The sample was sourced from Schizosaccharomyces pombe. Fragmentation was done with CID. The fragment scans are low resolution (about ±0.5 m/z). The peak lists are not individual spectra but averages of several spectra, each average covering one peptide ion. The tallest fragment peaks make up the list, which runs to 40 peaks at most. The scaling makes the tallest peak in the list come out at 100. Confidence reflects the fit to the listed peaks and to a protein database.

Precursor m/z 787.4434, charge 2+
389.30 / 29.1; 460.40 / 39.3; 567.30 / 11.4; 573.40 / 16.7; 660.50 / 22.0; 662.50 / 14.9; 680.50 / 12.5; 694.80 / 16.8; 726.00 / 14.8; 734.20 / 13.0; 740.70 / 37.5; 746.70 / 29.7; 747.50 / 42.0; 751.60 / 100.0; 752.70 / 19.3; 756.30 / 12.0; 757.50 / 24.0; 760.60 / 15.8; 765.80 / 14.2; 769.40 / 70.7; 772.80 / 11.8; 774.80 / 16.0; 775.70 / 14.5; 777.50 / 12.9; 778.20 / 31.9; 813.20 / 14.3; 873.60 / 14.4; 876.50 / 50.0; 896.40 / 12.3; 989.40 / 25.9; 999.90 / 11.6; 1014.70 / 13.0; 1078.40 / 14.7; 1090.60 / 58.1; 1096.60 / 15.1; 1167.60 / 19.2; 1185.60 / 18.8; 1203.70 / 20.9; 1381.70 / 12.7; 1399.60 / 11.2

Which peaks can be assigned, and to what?
y3 +TLR = 389.30; y4 +A = 460.40; y5 +I = 573.40; y6 +S = 660.50; y7 +S = 747.50; y8 +E = 876.50; y10 +TL = 1090.60; y11 +I = 1203.70; b11 = 1185.60; b5-H2O = 567.30; b6-H2O = 680.50; b8-H2O = 896.40; b10-H2O = 1096.60; b11-H2O = 1167.60; b13-H2O = 1381.70; prec-H2O 2+ = 778.20

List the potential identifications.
{"EQIITLESSIATLR": 0.99}